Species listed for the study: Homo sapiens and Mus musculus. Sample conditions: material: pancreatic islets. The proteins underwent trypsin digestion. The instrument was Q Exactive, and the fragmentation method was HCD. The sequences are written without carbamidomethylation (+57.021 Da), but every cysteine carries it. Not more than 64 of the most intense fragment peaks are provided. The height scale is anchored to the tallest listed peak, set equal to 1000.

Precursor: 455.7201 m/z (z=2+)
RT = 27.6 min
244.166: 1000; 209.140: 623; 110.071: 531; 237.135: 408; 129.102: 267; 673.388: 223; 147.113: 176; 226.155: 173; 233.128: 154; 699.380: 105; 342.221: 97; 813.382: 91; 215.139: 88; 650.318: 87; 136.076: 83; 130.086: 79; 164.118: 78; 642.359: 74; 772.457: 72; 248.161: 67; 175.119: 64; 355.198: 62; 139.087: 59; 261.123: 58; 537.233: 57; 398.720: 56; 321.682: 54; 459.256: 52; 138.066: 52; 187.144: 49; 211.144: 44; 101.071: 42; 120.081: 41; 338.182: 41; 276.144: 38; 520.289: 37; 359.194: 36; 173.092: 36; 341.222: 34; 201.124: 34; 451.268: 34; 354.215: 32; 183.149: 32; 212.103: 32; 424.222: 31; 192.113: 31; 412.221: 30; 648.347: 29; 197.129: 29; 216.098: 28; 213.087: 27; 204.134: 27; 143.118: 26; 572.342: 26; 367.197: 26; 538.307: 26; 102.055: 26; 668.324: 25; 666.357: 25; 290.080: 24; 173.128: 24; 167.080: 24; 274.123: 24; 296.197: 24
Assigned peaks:
ion	m/z
y1-18	129.10
y1	147.11
a2	233.13
y6	813.38
y5	650.32
Imm-Y	136.08
y1-17	130.09
y2	248.16
b2	261.12
y4	537.23
y3-18	359.19
Imm-E	102.06
Interpretation: PYLCETK (confidence 0.85)
Calculated mass: 909.4266 Da
Backbone bonds with an ion: 5 of 6
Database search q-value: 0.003